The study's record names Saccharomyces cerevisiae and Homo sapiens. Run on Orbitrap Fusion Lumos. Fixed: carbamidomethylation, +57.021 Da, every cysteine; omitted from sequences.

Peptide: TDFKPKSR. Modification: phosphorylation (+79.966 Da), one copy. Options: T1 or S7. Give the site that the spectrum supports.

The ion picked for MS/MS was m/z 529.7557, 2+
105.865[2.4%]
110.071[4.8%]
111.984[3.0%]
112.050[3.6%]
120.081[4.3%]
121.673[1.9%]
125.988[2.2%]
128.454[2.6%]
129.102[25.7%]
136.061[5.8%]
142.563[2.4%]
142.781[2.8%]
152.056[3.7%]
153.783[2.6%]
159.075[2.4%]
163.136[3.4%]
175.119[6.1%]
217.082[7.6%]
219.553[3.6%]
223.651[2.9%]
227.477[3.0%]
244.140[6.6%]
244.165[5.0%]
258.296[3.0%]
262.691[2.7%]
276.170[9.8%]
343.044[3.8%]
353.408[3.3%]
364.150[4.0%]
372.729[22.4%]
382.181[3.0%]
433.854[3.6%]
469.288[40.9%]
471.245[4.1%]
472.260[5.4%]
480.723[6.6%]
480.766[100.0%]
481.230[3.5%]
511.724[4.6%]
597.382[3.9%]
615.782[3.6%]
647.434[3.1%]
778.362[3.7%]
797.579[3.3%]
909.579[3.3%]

The answer is S7, corresponding to TDFKPKS[Phospho]R. Ion evidence (b2 at 217.082 and b3 at 364.150) fits S7, not T1.

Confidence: 99%
Explained peaks:
- Imm-F, 120.081
- y1, 175.119
- b2, 217.082
- y2-H3PO4, 244.140
- FK internal, 276.170
- b3, 364.150
- y6-H3PO4(2+), 372.729
- y4-H3PO4, 469.288
- p-H3PO4(2+), 480.766
- y5-H3PO4, 597.382